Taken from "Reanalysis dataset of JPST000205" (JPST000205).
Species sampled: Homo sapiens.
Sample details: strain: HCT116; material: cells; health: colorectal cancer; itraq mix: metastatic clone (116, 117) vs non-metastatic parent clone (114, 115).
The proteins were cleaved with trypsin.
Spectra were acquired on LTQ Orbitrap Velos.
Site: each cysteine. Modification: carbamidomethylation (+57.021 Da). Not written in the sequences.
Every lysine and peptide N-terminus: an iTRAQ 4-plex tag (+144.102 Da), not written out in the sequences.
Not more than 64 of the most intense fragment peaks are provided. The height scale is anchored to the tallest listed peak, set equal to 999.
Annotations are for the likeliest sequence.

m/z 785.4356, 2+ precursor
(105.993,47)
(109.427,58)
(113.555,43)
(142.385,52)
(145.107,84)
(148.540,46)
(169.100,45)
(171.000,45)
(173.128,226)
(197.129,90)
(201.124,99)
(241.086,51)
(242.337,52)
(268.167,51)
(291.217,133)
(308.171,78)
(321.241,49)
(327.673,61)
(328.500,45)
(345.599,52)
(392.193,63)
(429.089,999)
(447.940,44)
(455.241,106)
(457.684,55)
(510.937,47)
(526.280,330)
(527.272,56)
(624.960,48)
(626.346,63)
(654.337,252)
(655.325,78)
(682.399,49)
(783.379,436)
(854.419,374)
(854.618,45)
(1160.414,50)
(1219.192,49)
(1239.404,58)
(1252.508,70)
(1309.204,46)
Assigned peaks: 308.171: b1 | 455.241: b2 | 526.280: b3 | 654.337: b4 | 783.379: b5 | 854.419: b6 | 626.346: a4
Candidates, best first:
- YFAQEALTVLSLA [near certain, 99%]
Calculated mass: 1568.8572 Da; Error: -0.3 ppm; Share of listed intensity explained: 35%; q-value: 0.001; From protein: Serine/threonine-protein phosphatase 2A 65 kDa regulatory subunit A alpha isoform (PPP2R1A, P30153); Protein positions: 577-589; Residues the ladder does not order: L7-A13